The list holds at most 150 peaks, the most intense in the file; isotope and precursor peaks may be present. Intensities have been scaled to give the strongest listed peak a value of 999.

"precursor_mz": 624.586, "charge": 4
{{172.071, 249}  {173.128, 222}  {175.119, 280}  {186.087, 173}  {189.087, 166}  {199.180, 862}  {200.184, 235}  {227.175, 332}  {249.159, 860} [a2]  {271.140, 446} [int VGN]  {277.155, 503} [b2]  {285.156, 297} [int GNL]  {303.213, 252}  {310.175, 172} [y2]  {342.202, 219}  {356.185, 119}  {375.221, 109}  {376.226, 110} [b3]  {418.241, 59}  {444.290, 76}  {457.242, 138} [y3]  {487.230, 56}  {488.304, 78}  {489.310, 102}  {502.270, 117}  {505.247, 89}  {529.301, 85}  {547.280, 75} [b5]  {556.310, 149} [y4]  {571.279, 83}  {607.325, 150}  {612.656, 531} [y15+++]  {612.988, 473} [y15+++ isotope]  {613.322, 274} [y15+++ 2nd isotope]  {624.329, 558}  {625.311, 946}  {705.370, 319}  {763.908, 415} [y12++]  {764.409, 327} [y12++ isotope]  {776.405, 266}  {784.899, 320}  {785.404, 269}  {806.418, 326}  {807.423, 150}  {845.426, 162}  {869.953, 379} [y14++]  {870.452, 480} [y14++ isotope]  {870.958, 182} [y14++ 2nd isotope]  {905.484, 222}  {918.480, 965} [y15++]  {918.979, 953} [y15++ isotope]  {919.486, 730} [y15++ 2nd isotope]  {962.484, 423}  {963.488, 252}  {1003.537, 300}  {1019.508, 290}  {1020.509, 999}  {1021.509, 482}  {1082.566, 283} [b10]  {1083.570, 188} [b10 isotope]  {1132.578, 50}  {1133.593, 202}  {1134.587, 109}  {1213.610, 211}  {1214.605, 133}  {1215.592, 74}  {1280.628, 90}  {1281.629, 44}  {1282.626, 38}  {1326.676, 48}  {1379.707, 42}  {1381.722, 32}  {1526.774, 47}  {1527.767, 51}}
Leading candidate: IYVGNLPPDIRTKDIEDVFYK
Confidence: highly likely
Alternative assignments: none
PTMs: none
Molecular formula: C116H179N27O34
Intensity explained: 44%
Cleavages seen: 10 of 20
Species: Mus musculus
Another precursor seems to contribute: LLDMDGIIVEK, 2+, precursor 623.34. Ions: b2 227.18, b3 342.20, y3 375.22, y4 488.30, y9 1019.51

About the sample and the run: Sample: Mus musculus. The sample: material: nuclear extract; extract: GFP-trap immunoprecipitate. The digesting enzyme was trypsin. Mass spectrometer Q Exactive HF-X, fragmentation HCD.